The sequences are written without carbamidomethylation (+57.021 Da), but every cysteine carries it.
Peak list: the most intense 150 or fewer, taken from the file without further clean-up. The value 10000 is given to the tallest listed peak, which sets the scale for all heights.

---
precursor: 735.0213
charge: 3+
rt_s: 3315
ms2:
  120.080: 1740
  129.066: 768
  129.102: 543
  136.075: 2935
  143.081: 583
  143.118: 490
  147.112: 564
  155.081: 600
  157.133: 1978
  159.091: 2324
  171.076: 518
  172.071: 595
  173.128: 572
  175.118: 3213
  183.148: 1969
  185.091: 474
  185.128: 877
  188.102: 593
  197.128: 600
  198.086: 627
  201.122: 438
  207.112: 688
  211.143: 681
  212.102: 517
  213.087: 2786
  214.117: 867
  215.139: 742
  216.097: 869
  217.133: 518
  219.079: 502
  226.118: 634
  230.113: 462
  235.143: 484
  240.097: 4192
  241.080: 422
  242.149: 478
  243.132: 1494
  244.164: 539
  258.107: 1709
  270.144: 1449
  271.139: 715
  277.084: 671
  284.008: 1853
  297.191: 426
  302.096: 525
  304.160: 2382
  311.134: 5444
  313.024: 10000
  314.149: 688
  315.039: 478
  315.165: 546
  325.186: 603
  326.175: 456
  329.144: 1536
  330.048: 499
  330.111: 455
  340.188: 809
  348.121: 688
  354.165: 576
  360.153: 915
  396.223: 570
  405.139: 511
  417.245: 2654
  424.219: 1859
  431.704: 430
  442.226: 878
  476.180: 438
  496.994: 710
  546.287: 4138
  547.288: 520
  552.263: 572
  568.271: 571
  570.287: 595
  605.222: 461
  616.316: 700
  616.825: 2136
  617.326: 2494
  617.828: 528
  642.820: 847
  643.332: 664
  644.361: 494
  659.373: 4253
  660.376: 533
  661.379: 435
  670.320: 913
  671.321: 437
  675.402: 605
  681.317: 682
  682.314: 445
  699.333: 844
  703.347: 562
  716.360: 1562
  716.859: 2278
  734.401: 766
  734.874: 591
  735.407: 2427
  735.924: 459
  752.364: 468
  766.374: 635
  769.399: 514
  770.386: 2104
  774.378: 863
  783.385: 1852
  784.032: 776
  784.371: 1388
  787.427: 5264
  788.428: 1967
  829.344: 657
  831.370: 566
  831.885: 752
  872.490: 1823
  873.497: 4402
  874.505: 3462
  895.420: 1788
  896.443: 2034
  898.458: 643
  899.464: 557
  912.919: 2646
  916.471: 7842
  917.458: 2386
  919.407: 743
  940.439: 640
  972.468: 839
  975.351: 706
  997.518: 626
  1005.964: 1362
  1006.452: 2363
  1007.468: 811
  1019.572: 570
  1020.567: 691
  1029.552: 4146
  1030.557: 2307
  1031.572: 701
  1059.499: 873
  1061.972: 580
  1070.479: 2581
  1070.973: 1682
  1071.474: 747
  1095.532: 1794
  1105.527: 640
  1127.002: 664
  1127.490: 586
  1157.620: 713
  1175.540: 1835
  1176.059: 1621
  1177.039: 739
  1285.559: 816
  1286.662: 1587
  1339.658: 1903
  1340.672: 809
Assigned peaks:
175.118	y1
230.113	a2
240.097	b2-H2O
241.080	b2-NH3
258.107	b2
304.160	y2
311.134	b3-H2O
329.144	b3
330.111	internal-EAM(ox)-H2O
348.121	internal-EAM(ox)
405.139	internal-M(ox)EQ
417.245	y3
424.219	b4-H2O
442.226	b4
476.180	internal-QEAM(ox)
546.287	y4
547.288	y4 iso1
570.287	b5
659.373	y5
660.376	y5 iso1
661.379	y5 iso2
681.317	b6-H2O
699.333	b6
752.364	b7-H2O
787.427	y6
788.428	y6 iso1
898.458	y7-H2O
899.464	y7-H2O iso1
916.471	y7
1029.552	y8
1030.557	y8 iso1
1157.620	y9
1286.662	y10
Match: EQALQEAM(ox)EQLEQLELER
Confidence: confident
Modified residues: oxidation on M8; Calculated monoisotopic mass: 2202.0474 Da; Precursor error: -2.4 ppm; Explained intensity: 33%; Source protein: Switch-associated protein 70 (SWAP70, Q9UH65); Position in protein: 493-510; Observed mass: 2202.042 Da

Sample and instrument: Sample origin: Homo sapiens. Protease used: trypsin. Fragmentation by HCD.